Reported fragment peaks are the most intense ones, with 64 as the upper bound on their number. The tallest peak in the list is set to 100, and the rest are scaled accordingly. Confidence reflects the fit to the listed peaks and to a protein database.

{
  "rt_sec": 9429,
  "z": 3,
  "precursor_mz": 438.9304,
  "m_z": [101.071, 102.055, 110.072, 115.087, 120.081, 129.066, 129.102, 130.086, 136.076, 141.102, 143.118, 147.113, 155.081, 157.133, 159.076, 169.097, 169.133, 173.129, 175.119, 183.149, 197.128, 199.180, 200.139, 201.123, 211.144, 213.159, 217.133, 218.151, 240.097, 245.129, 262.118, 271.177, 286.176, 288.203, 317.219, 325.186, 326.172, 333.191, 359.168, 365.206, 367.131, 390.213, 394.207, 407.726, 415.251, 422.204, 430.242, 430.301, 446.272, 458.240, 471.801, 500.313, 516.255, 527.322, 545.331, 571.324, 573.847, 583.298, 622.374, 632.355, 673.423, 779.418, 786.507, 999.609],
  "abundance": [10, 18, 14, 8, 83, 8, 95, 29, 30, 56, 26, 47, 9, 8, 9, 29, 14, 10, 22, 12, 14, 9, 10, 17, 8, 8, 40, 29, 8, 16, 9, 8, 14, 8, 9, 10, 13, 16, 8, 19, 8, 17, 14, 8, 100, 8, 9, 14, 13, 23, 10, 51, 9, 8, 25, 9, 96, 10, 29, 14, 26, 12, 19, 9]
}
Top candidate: APFGGVIKDIVAK (0.99)
Calculated mass: 1313.7707 Da; Bond coverage: 11 of 12; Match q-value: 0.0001; Precursor neutral mass: 1313.769 Da; Stretches of unproven order: G5-V6
Ions assigned: 120.081 = immonium F; 129.102 = y1-H2O; 130.086 = y1-NH3; 141.102 = a2; 147.113 = y1; 169.097 = b2; 200.139 = y2-H2O; 201.123 = y2-NH3; 213.159 = int VI; 217.133 = int PF-CO; 218.151 = y2; 245.129 = int PF; 262.118 = int FGG; 317.219 = y3; 359.168 = int PFGG; 415.251 = y12+++; 430.301 = y4; 458.240 = int PFGGV; 471.801 = y9++; 500.313 = y10++; 527.322 = y5-H2O; 545.331 = y5; 571.324 = int PFGGVI; 573.847 = y11++; 622.374 = y12++; 673.423 = y6; 786.507 = y7; 999.609 = y10

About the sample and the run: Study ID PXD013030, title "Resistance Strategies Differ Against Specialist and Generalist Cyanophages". Conditions of this sample: organism: Synechococcus; treatment: cyanophage infection. The proteins had been digested by trypsin. These are HCD spectra acquired on Q Exactive.